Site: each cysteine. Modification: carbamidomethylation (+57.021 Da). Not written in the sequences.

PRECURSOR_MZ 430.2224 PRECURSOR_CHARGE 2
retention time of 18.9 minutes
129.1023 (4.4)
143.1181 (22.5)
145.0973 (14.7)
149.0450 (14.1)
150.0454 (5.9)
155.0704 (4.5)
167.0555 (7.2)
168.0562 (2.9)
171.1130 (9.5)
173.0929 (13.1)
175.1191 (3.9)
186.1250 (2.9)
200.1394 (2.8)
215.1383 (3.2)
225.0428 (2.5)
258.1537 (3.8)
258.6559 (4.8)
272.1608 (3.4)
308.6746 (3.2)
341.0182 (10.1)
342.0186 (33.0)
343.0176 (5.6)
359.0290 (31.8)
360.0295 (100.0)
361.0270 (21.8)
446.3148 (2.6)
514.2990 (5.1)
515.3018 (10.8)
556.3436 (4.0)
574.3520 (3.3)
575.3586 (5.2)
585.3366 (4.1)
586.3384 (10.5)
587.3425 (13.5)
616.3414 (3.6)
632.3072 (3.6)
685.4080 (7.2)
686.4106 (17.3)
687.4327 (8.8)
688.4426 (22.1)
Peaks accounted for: y(5) (632.3072) | y(1)-H2O (129.1023) | a(2) (200.1394)
Assignment: NLEVCPK
Match confidence: 60%
Close rivals: none
Precursor neutral mass: 858.430 Da

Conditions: Protease: trypsin. The measurements used LTQ Orbitrap Elite as the mass spectrometer and HCD for fragmentation.